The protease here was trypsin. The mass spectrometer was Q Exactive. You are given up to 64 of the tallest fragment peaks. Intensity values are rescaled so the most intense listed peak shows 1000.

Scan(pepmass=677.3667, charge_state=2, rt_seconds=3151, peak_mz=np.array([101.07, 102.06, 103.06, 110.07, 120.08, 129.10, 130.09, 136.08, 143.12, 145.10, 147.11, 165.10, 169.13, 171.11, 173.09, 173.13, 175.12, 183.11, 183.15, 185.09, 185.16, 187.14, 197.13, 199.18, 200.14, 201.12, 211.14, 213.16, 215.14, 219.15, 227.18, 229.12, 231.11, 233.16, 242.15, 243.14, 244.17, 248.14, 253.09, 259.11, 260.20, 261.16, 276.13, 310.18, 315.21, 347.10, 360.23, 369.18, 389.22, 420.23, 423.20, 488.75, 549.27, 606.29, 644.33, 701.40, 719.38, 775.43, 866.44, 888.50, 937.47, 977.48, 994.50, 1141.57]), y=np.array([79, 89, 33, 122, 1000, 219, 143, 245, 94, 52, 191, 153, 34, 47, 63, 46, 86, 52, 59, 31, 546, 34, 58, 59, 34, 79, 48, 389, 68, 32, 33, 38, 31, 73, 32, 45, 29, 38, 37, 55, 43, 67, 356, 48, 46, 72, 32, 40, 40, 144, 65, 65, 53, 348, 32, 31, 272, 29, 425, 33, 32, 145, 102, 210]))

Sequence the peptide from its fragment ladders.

For precursor m/z 677.3667 and charge 2+: neutral mass 1352.719 Da.

y ladder as read from the C-terminus, with water plus a proton (19.018) as the base:
y1 147.11: +128.09 = K
y2 260.20: +113.09 = L/I
y3 420.23: +160.03 = C(+57.02)
y4 549.27: +129.04 = E
y5 606.29: +57.02 = G
y6 719.38: +113.09 = L/I
y7 866.44: +147.06 = F
y8 994.50: +128.06 = Q
y9 1141.57: +147.07 = F
Gap between the last y ion and the whole peptide (MH+): 212.16 = a gap consistent with L/I + V

Start at 1.007 (a proton) and follow the b series from the N-terminus:
b2 213.16: +212.15 = a gap consistent with L/I + V
b3 360.23: +147.07 = F

From these steps alone: [gap 212.15]FQFLGEC(cam)LK. Each L may be isoleucine.

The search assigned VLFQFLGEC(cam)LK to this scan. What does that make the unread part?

212.15 = VL (calculated 212.152)
Whole peptide: calculated 1352.716 Da, measured 1352.719.

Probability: 0.99
Fragment annotation:
147.11,y_1 +K
260.20,y_2 +L
420.23,y_3 +C(cam)
549.27,y_4 +E
606.29,y_5 +G
719.38,y_6 +L
866.44,y_7 +F
994.50,y_8 +Q
1141.57,y_9 +F
213.16,b_2 +VL
360.23,b_3 +F
129.10,y_1-H2O
130.09,y_1-NH3
977.48,y_8-NH3
488.75,y_8-H2O++
185.16,a_2
143.12,int. LG-CO
171.11,int. LG
233.16,int. LF-CO
248.14,int. FQ-CO
261.16,int. LF
276.13,int. FQ
347.10,int. GEC(cam)
389.22,int. LFQ
423.20,int. FQF
101.07,imm Q
102.06,imm E
120.08,imm F